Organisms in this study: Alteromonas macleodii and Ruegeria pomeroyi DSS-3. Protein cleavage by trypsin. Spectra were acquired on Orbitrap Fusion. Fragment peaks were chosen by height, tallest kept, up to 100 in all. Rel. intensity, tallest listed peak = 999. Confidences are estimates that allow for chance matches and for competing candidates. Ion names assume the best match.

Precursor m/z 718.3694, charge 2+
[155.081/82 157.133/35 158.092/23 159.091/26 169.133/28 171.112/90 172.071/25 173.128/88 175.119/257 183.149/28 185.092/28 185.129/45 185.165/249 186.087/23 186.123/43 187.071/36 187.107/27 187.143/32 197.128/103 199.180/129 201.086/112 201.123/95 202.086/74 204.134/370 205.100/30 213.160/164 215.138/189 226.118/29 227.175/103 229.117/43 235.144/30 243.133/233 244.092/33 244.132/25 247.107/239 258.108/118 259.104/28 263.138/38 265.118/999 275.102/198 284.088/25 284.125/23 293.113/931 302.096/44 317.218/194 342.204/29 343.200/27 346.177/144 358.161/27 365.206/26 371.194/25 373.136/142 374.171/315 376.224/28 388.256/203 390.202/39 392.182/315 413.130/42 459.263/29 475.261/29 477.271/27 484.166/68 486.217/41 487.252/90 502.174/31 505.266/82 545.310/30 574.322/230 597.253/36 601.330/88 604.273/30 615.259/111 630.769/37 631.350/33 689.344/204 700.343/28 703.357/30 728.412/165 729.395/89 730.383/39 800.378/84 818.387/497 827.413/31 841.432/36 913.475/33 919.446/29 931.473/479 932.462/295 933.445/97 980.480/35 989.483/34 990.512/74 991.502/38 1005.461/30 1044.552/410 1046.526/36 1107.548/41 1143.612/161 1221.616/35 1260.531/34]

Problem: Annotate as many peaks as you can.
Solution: 265.118 -> a2 | 293.113 -> b2 | 818.387 -> y8 | 931.473 -> y9 | 1044.552 -> y10 | 204.134 -> y2 | 392.182 -> b3 | 374.171 -> b3-H2O | 185.165 -> internal-VL-CO | 243.133 -> internal-LE | 574.322 -> y6 | 689.344 -> y7 | 388.256 -> y4 | 275.102 -> b2-H2O | 317.218 -> y3 | 215.138 -> internal-LE-CO | 213.160 -> internal-VL | 1143.612 -> y11 | 373.136 -> internal-DGEA | 199.180 -> internal-LL-CO | 258.108 -> internal-GEA | 201.086 -> internal-EA | 227.175 -> internal-LL | 171.112 -> internal-IG | 487.252 -> b4-H2O | 800.378 -> y8-H2O | 505.266 -> b4 | 185.129 -> internal-AI | 302.096 -> internal-EDG | 186.123 -> y2-H2O | 263.138 -> internal-YV | 187.071 -> internal-GE | 157.133 -> internal-AI-CO | 235.144 -> internal-YV-CO | 919.446 -> b8 | 376.224 -> internal-YVL | 358.161 -> internal-LED | 477.271 -> a4 | 187.107 -> y2-NH3 | 371.194 -> internal-GEAI | 284.088 -> internal-EDG-H2O

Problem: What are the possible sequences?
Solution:
  EYVLLEDGEAIGK, probability 99%

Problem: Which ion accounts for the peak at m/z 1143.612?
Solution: m/z 1143.612 is due to y11, that is, the last 11 residues (VLLEDGEAIGK), charge 1+.

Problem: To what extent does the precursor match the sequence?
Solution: A theoretical m/z of 718.3694 puts the error at 0.0 ppm.